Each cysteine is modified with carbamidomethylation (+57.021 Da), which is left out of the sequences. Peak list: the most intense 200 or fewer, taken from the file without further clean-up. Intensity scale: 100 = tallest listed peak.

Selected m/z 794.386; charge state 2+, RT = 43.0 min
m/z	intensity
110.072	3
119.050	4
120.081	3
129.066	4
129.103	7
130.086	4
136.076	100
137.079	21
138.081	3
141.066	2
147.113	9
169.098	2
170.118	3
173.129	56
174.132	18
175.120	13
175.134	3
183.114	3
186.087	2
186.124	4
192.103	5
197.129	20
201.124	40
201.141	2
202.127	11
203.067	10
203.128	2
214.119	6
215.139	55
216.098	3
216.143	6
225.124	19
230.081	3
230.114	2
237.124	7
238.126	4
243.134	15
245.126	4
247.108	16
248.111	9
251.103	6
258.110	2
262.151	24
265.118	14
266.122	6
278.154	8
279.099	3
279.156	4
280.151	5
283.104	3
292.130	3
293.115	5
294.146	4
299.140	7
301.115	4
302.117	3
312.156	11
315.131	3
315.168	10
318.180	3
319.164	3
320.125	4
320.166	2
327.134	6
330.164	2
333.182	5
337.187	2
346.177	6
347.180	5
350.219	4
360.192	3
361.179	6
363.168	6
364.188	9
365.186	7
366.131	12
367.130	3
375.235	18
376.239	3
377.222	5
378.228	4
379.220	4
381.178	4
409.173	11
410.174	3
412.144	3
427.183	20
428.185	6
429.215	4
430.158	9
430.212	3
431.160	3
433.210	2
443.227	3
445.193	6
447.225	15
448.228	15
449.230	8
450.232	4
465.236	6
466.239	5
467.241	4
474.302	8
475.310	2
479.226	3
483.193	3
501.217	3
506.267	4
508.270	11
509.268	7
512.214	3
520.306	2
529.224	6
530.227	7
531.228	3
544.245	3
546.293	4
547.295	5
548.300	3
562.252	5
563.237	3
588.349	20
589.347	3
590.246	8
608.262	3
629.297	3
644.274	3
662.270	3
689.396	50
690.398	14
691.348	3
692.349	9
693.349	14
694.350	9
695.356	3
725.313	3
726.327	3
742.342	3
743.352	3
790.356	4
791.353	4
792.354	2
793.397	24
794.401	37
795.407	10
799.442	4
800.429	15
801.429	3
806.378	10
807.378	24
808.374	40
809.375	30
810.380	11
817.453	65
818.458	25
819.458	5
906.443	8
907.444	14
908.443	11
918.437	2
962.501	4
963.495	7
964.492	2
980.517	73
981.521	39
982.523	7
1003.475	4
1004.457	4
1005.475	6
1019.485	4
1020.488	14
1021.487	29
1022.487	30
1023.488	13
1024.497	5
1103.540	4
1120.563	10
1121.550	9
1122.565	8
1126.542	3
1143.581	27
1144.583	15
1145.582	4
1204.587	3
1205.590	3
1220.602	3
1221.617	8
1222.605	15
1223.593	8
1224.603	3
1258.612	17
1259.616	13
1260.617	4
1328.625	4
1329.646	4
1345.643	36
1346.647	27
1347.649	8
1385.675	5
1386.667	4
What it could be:
1. ELSDYYQTNVISR - 0.99
PTMs: none
Formula: C69H106N18O25
Backbone bonds with an ion: 11 of 12
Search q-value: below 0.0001
Stretches of unproven order: E1-L2
Assigned peaks: 175.120 y1 | 262.151 y2 | 375.235 y3 | 474.302 y4 | 588.349 y5 | 689.396 y6 | 817.453 y7 | 980.517 y8 | 1143.581 y9 | 1258.612 y10 | 1345.643 y11 | 243.134 b2 | 330.164 b3 | 445.193 b4 | 608.262 b5 | 245.126 y2-NH3 | 799.442 y7-H2O | 800.429 y7-NH3 | 962.501 y8-H2O | 963.495 y8-NH3 | 1328.625 y11-NH3 | 225.124 b2-H2O | 312.156 b3-H2O | 427.183 b4-H2O | 590.246 b5-H2O | 215.139 a2 | 173.129 internal LS-CO | 183.114 internal LS-H2O | 186.124 internal NV-CO | 201.124 internal LS | 203.067 internal SD | 214.119 internal NV | 216.098 internal TN | 230.114 internal QT | 251.103 internal DY-CO | 279.099 internal DY | 292.130 internal YQ | 299.140 internal YY-CO | 315.168 internal TNV | 327.134 internal YY | 366.131 internal SDY | 443.227 internal QTNV | 136.076 Imm-Y | 137.079 Imm-Y iso1 | 138.081 Imm-Y iso2 | 174.132 internal LS-CO iso1 | 175.134 internal LS-CO iso2 | 202.127 internal LS iso1 | 203.128 internal LS iso2 | 216.143 a2 iso1 | 367.130 internal SDY iso1 | 376.239 y3 iso1 | 428.185 b4-H2O iso1 | 475.310 y4 iso1 | 589.347 y5 iso1 | 690.398 y6 iso1 | 801.429 y7-NH3 iso1 | 818.458 y7 iso1 | 819.458 y7 iso2 | 964.492 y8-NH3 iso1 | 981.521 y8 iso1 | 982.523 y8 iso2 | 1144.583 y9 iso1 | 1145.582 y9 iso2 | 1259.616 y10 iso1 | 1260.617 y10 iso2 | 1346.647 y11 iso1 | 1347.649 y11 iso2

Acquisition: Enzyme: trypsin. Fragmentation | HCD.